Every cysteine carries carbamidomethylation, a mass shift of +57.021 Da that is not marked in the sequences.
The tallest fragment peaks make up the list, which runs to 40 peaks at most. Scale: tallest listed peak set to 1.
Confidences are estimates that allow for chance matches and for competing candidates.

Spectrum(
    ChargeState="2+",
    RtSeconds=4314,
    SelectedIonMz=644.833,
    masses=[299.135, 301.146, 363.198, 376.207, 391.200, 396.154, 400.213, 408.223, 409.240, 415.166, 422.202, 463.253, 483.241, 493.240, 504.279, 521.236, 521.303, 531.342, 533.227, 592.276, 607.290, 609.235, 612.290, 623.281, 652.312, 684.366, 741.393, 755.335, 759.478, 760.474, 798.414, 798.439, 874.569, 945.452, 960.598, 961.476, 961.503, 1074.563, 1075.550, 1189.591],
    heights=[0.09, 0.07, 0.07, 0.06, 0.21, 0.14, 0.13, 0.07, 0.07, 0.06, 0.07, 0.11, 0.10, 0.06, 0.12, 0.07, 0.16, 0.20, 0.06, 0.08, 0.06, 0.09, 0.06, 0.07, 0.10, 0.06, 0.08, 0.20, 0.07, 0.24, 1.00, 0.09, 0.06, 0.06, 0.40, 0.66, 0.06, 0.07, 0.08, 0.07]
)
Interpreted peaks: 408.223 is y3+, 521.303 is y4+, 684.366 is y5+, 741.393 is y6+, 798.414 is y7+, 961.476 is y8+, 1074.563 is y9+, 1189.591 is y10+, 391.200 is y3-NH3+, 504.279 is y4-NH3+
Sequence: VDLYGGYLNFK
ID confidence: very strong, 99%
Runners-up: nothing close
Modified residues: none | Formula: C62H89N13O17 | Monoisotopic mass: 1287.6499 Da | Backbone bonds with an ion: 8 of 10 | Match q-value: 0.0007 | Measured neutral mass: 1287.651 Da | Order not shown by the fragments: N9-K11

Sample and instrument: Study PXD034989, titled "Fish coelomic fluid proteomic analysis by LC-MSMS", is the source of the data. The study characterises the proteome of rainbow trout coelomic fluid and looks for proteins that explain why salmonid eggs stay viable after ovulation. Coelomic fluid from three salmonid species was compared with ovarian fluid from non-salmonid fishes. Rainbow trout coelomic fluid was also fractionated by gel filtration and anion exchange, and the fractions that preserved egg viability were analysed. enzyme=trypsin. Run on timsTOF Pro.